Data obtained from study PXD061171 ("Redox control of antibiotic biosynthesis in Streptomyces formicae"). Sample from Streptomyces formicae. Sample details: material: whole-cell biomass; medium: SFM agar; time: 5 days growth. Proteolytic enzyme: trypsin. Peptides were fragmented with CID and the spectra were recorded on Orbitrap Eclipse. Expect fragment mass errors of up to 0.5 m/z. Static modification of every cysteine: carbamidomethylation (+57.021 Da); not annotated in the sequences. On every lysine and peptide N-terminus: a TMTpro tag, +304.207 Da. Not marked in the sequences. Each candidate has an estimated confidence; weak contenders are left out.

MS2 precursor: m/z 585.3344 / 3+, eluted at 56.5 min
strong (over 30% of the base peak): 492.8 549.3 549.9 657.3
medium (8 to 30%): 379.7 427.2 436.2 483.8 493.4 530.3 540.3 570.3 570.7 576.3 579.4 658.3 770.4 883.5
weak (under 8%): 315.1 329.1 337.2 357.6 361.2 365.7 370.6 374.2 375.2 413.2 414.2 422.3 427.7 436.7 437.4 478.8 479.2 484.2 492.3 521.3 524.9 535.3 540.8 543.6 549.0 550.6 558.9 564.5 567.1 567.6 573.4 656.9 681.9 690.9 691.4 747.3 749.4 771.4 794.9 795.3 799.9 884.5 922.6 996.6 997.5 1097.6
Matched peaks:
374.2 y3 +AQR
770.4 y7
883.5 y8 +L
996.6 y9 +L
379.7 b5²⁺
436.2 b6²⁺ +L
492.8 b7²⁺ +L
690.9 b11²⁺
483.8 b7-H2O²⁺
492.3 a3
540.3 b8-H2O²⁺ or y10-H2O²⁺
549.3 y10²⁺ or b8²⁺
657.3 y6 or b4
579.4 prec-H2O³⁺
375.2 y3 13C
771.4 y7 13C
884.5 y8 13C
997.5 y9 13C
Possible identities: {"TGGHTLLIPADAQR": "90%"}
Modifications: only the fixed ones
Intensity explained: 58%
Measured neutral mass: 1752.981 Da